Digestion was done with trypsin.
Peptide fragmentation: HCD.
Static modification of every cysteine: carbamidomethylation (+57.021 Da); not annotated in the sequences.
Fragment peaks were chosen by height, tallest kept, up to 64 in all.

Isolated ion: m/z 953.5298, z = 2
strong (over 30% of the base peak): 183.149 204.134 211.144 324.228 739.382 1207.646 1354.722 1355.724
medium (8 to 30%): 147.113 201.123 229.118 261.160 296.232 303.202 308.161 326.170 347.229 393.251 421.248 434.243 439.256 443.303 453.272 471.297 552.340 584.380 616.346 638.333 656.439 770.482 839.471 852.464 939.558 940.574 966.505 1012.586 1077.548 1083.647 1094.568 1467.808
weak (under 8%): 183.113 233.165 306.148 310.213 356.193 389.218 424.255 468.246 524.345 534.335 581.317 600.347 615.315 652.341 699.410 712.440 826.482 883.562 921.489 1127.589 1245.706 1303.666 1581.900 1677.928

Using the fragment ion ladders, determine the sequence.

Converting the precursor at m/z 953.5298 (2+) to neutral mass gives 1905.045 Da.

y series | from C-terminus | start H2O + H+ (19.018):
y1 147.113: +128.095 = K
y2 204.134: +57.021 = G
y3 303.202: +99.068 = V
y4 434.243: +131.041 = M
y5 581.317: +147.074 = F
y6 638.333: +57.016 = G
y7 739.382: +101.049 = T
y8 852.464: +113.082 = L/I
y9 966.505: +114.041 = N
y10 1094.568: +128.063 = Q
y11 1207.646: +113.078 = L/I
y12 1354.722: +147.076 = F
y13 1467.808: +113.086 = L/I
y15 1677.928: +210.120 = a gap (could be L/I + P, in either order)
Gap from the last y ion to MH+: 228.12 = a gap (could be D + L/I, or E + V, in either order)

b ladder (N-terminus first), start = proton (1.007):
b2 229.118: +228.111 = a gap (could be D + L/I, or E + V, or M + P, in either order)
b3 326.170: +97.052 = P
b4 439.256: +113.086 = L/I
b5 552.340: +113.084 = L/I
b6 699.410: +147.070 = F

These singly charged ions give only part of the sequence: <gap 228.111>PLLFLQNLTGFMVGK. L stands for leucine or isoleucine, which have the same mass.

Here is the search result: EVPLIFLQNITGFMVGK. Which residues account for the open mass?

EV weighs 228.111, for the gap of 228.111.
Whole peptide: calculated 1905.043 Da, measured 1905.045.

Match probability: 99%
Identified fragments: 147.113 y1, 183.149 internal-PL-CO, 201.123 a2, 204.134 y2, 211.144 internal-PL, 229.118 b2, 233.165 internal-IF-CO, 261.160 internal-IF, 303.202 y3, 306.148 internal-TGF, 308.161 b3-H2O, 310.213 internal-VPL, 324.228 internal-PLI, 326.170 b3, 356.193 internal-LQN, 389.218 internal-FLQ, 421.248 b4-H2O, 434.243 y4, 439.256 b4, 471.297 internal-PLIF, 524.345 a5, 534.335 b5-H2O, 552.340 b5, 581.317 y5, 584.380 internal-PLIFL, 638.333 y6, 699.410 b6, 712.440 internal-PLIFLQ, 739.382 y7, 839.471 y15^2, 852.464 y8, 966.505 y9, 1077.548 y10-NH3, 1094.568 y10, 1207.646 y11, 1354.722 y12, 1355.724 y12 isotope, 1467.808 y13, 1677.928 y15